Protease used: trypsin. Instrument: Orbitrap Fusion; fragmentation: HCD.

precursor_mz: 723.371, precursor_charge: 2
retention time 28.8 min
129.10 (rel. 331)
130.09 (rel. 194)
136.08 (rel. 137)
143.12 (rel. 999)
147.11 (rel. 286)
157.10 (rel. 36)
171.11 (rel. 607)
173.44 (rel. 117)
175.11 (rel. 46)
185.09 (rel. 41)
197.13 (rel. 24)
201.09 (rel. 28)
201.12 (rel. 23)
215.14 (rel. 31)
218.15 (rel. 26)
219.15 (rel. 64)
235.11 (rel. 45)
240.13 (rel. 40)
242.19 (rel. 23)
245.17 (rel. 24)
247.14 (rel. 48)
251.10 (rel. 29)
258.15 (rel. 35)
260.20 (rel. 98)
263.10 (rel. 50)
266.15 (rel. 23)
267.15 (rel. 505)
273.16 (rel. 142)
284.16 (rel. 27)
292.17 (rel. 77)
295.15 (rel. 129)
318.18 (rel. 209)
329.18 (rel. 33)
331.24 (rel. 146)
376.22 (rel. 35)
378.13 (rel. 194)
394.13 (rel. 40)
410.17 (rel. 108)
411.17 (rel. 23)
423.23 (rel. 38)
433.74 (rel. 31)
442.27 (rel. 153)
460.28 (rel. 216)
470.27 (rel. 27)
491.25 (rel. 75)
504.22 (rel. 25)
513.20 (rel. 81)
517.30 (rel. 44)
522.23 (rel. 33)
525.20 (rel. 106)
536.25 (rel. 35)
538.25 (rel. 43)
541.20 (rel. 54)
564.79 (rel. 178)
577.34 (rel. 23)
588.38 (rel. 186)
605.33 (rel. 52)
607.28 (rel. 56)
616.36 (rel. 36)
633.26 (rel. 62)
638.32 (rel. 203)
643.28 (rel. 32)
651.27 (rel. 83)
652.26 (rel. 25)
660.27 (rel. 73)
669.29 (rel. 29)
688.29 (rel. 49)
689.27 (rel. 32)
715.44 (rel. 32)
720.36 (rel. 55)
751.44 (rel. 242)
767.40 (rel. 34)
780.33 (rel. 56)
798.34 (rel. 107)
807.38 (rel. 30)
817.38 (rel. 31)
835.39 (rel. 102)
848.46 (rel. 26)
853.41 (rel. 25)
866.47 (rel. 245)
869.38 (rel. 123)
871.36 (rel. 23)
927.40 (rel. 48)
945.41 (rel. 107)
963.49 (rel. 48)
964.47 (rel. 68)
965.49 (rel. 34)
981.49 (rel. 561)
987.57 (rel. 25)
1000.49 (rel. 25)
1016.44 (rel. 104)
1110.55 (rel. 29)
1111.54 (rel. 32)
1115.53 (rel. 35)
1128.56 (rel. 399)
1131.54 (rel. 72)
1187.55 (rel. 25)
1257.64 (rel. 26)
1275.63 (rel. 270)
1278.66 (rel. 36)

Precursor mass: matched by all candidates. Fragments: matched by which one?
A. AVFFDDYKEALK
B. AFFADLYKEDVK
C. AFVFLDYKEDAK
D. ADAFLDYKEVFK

Choose A, AVFFDDYKEALK. A count of matched b and y ions gives 17 for A, 1 for B, 7 for C and 1 for D.

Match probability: 99%
Fragment assignments: 147.11 y(1); 260.20 y(2); 331.24 y(3); 460.28 y(4); 588.38 y(5); 751.44 y(6); 376.22 y(6)(2+); 866.47 y(7); 433.74 y(7)(2+); 981.49 y(8); 491.25 y(8)(2+); 1128.56 y(9); 564.79 y(9)(2+); 1275.63 y(10); 638.32 y(10)(2+); 171.11 b(2); 318.18 b(3); 129.10 y(1)-H2O; 130.09 y(1)-NH3; 242.19 y(2)-H2O; 442.27 y(4)-H2O; 848.46 y(7)-H2O; 963.49 y(8)-H2O; 964.47 y(8)-NH3; 1110.55 y(9)-H2O; 1111.54 y(9)-NH3; 143.12 a(2); 201.09 int(EA); 219.15 int(VF-CO); 235.11 int(FD-CO); 240.13 int(KE-H2O); 247.14 int(VF); 258.15 int(KE); 263.10 int(FD); 267.15 int(FF-CO); 292.17 int(YK); 295.15 int(FF); 329.18 int(KEA); 378.13 int(FDD); 394.13 int(DDY); 410.17 int(FFD); 522.23 int(DDYK); 525.20 int(FFDD); 136.08 Y immonium